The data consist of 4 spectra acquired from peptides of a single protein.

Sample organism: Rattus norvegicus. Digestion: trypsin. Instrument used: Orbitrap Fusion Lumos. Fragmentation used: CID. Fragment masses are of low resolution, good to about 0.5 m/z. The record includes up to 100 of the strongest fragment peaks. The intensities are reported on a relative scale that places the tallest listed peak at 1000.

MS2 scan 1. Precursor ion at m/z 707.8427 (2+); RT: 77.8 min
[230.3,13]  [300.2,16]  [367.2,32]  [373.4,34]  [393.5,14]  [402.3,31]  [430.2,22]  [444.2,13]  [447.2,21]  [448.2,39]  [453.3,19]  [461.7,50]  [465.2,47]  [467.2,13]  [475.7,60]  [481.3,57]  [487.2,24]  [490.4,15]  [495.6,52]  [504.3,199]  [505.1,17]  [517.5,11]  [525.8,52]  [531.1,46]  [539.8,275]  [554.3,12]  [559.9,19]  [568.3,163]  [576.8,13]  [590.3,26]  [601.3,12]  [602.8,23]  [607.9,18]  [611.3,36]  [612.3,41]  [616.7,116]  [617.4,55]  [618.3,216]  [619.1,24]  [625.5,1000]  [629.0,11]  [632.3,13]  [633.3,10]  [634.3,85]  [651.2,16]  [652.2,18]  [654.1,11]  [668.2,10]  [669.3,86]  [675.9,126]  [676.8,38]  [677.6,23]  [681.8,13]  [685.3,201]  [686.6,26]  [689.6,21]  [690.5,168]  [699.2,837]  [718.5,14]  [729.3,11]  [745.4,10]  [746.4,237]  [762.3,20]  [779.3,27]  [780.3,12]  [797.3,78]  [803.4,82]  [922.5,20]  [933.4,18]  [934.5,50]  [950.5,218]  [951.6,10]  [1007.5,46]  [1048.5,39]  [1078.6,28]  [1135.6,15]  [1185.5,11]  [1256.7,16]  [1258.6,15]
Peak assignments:
| m/z | ion |
|---|---|
| 625.5 | b10²⁺ |
| 699.2 | precursor-H2O²⁺ |
| 539.8 | b8²⁺ |
| 746.4 | b4 |
| 950.5 | b6 |
| 618.3 | b3 |
| 504.3 | b7²⁺ |
| 568.3 | b9²⁺ |
| 669.3 | y7 |
| 803.4 | b5 |
| 797.3 | y8 |
| 475.7 | b6²⁺ |
| 481.3 | b2 |
| 934.5 | y9 |
| 465.2 | y5 |
| 1007.5 | b7 |
| 612.3 | y6 |
| 448.2 | y5-NH3 |
| 1048.5 | y10 |
| 367.2 | b1 |
| 402.3 | b5²⁺ |
| 1078.6 | b8 |
| 779.3 | y8-H2O |
| 590.3 | a3 |
| 447.2 | y5-H2O |
| 951.6 | b6+i |
Putative IDs:
1) [+229.1629]-HNHQGFGAGNF (99%)

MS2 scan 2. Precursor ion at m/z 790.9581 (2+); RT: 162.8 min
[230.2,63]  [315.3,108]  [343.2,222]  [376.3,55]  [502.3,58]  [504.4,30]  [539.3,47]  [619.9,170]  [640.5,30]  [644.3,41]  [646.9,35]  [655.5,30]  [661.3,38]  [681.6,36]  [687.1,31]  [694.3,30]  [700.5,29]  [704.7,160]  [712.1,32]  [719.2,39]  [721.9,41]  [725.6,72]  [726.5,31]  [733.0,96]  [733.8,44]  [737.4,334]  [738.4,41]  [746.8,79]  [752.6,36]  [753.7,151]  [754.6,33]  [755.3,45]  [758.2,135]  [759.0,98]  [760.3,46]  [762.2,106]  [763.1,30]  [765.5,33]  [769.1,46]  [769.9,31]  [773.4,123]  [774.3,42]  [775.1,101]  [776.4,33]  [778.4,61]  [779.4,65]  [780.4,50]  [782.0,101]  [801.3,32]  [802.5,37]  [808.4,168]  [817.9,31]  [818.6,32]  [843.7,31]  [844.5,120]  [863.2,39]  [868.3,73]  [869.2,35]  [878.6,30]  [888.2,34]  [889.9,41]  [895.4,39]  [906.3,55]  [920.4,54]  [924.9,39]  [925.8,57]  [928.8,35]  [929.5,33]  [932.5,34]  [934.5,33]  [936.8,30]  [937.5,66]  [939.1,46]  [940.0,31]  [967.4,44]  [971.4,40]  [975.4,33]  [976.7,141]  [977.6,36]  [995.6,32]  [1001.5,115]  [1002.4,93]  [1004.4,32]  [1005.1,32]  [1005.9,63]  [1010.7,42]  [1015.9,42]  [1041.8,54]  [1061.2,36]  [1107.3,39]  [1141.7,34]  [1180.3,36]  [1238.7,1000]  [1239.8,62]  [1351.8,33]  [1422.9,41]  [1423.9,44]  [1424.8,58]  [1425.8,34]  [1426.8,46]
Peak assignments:
| m/z | ion |
|---|---|
| 1238.7 | y9 |
| 737.4 | y4 |
| 343.2 | b1 |
| 619.9 | y9²⁺ |
| 808.4 | y5 |
| 773.4 | b5 |
| 844.5 | b6 |
| 315.3 | a1 |
| 782.0 | precursor-H2O²⁺ |
| 937.5 | y6 |
| 1239.8 | y9+i |
| 376.3 | y1 |
| 920.4 | y6-NH3 |
| 539.3 | y2 |
| 755.3 | b5-H2O |
| 774.3 | b5+i |
| 738.4 | y4+i |
| 644.3 | b4 |
| 1141.7 | y8 |
Putative IDs:
1) [+229.1629]-LPGFEAPTYK[+229.1629] (99%)

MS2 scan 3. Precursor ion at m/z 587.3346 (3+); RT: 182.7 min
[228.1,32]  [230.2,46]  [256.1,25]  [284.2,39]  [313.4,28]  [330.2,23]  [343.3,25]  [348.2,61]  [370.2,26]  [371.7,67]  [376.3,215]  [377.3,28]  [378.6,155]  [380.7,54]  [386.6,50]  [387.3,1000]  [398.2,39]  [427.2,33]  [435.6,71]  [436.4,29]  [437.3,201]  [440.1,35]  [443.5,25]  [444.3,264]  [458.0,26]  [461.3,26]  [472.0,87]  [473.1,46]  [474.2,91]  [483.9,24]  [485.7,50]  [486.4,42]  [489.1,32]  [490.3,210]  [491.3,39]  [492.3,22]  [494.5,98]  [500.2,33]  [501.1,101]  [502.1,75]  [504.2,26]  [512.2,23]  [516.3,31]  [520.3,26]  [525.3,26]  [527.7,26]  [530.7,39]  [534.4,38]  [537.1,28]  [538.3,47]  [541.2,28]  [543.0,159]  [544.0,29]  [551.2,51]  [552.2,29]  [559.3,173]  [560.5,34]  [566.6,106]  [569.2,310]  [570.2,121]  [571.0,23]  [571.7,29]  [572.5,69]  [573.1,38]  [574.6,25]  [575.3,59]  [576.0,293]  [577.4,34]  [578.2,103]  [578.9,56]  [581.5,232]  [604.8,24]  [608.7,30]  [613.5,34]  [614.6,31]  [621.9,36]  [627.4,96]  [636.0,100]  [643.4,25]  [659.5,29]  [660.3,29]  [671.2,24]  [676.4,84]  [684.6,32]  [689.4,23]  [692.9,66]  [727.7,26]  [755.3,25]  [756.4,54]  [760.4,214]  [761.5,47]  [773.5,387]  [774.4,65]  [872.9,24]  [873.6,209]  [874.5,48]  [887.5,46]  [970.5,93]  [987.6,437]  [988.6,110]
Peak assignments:
| m/z | ion |
|---|---|
| 387.3 | y4²⁺ |
| 987.6 | b7 |
| 773.5 | y4 |
| 444.3 | y5²⁺ |
| 581.5 | precursor-H2O³⁺ |
| 376.3 | y1 |
| 760.4 | b5 |
| 490.3 | y2 |
| 873.6 | b6 |
| 437.3 | b6²⁺ |
| 543.0 | b8²⁺ |
| 988.6 | b7+i |
| 501.1 | y6²⁺ |
| 636.0 | b9²⁺ |
| 494.5 | b7²⁺ |
| 970.5 | b7-NH3 |
| 676.4 | y3 |
| 774.4 | y4+i |
| 874.5 | b6+i |
| 761.5 | b5+i |
| 887.5 | y5 |
| 491.3 | y2+i |
| 377.3 | y1+i |
| 689.4 | b4 |
Putative IDs:
1) [+229.1629]-VLC[+57.0215]SALNPWNK[+229.1629] (99%)

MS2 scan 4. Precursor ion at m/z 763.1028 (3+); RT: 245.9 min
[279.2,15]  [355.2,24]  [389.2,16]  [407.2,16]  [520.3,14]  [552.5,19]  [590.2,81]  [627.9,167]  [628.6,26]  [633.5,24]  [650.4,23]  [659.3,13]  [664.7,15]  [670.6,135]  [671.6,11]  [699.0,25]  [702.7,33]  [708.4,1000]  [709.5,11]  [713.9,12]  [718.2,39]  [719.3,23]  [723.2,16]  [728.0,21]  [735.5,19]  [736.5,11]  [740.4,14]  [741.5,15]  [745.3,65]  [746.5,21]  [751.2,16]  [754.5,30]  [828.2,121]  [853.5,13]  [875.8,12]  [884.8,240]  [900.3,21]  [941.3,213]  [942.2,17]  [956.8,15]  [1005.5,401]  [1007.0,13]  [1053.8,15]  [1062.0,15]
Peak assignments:
| m/z | ion |
|---|---|
| 1005.5 | b13²⁺ |
| 884.8 | b11²⁺ |
| 941.3 | b12²⁺ |
| 670.6 | y9²⁺ or b4 |
| 828.2 | b10²⁺ |
| 718.2 | b8²⁺ |
| 633.5 | y5 |
| 728.0 | y10²⁺ |
Putative IDs:
1) [+229.1629]-ILVDYDEK[+229.1629]GYLLQIF (99%)

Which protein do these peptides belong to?
4-hydroxyphenylpyruvate dioxygenase (Hpd, P32755).

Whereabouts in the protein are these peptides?
VLCSALNPWNK (70-80), LPGFEAPTYK (157-166), ILVDYDEKGYLLQIF (322-336), HNHQGFGAGNF (354-364).

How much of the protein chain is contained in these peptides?
The peptides include 47 of the 393 residues of the protein (12%).